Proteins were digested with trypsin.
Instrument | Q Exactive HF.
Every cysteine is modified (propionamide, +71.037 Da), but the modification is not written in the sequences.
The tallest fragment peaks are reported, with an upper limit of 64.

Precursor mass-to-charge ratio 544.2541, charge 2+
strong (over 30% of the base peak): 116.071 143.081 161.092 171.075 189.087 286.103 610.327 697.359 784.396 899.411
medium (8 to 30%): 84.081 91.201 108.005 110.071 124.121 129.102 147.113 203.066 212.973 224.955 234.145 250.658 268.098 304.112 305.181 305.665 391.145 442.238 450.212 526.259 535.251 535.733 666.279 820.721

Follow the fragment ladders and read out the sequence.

The precursor has m/z 544.2541 and charge 2+, which gives a neutral mass of 1086.494 Da.

The y series is read from the C-terminus and starts from water plus a proton (19.018):
y1 147.113: +128.095 = K
y2 234.145: +87.032 = S
y3 305.181: +71.036 = A
y4 442.238: +137.057 = H
y6 610.327: +168.089 = a gap, perhaps A + P
y7 697.359: +87.032 = S
y8 784.396: +87.037 = S
y9 899.411: +115.015 = D
Last y ion to whole peptide (MH+): 188.09 = a gap, perhaps S + T

Starting from a proton (1.007), the b series reads from the N-terminus:
b2 189.087: +188.080 = a gap, perhaps G + M, or S + T
b3 304.112: +115.025 = D
b4 391.145: +87.033 = S

These singly charged ions give only part of the sequence: <gap 188.080>DSS<gap 168.089>HASK.

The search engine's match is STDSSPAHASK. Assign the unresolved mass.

188.080 Da is ST, whose residues add up to 188.080.
168.089 Da is PA, whose residues add up to 168.090.
The whole peptide comes to 1086.494 Da, against 1086.494 measured.

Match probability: 99%
Peak assignments: 84.081 = K-NH3 immonium; 110.071 = H immonium; 129.102 = y1-H2O; 147.113 = y1; 161.092 = a2; 171.075 = b2-H2O; 189.087 = b2; 203.066 = DS internal; 234.145 = y2; 286.103 = b3-H2O; 304.112 = b3; 305.181 = y3; 305.665 = y6²⁺; 391.145 = b4; 442.238 = y4; 450.212 = y9²⁺; 535.251 = precursor-H2O²⁺; 535.733 = precursor-NH3²⁺; 610.327 = y6; 697.359 = y7; 784.396 = y8; 899.411 = y9